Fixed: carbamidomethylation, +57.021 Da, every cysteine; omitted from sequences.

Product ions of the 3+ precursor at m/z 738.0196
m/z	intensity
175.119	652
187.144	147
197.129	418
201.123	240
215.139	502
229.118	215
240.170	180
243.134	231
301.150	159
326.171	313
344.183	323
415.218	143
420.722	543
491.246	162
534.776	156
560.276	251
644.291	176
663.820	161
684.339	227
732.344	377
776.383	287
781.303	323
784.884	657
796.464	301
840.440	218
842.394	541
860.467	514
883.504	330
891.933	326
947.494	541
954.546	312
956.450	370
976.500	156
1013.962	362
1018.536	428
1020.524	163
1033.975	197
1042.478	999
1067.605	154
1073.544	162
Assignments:
- 175.12: y1
- 684.34: y4
- 840.44: y5
- 420.72: y5^2
- 534.78: y7^2
- 663.82: y9^2
- 784.88: y11^2
- 842.39: y12^2
- 891.93: y13^2
- 956.45: y14^2
- 1013.96: y15^2
- 1042.48: y16^2
- 301.15: b3
- 644.29: b6
- 776.38: y11-17^2
- 1033.98: y16-17^2
- 732.34: p-17^3
- 201.12: internal EV-28
- 215.14: internal IE-28
- 229.12: internal EV
- 243.13: internal IE
Hits:
* KGDEVDIEEEIDRHWWR - 99%
Elemental formula: C97H142N28O32
Monoisotopic mass: 2211.0345 Da
Precursor error: +1.1 ppm
Matched intensity: 59%
Source protein: Growth factor receptor-bound protein 2 (DPMN_030915, A0A9D4RHJ1)
Position in protein: 192-208
Observed mass: 2211.037 Da
Stretches of unproven order: I7-E8, I11-D12, H14-W16

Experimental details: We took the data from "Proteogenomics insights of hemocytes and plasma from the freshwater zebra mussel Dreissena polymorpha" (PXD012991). Organism of origin: Dreissena polymorpha. The digest was prepared with trypsin. Acquisition instrument: Q Exactive.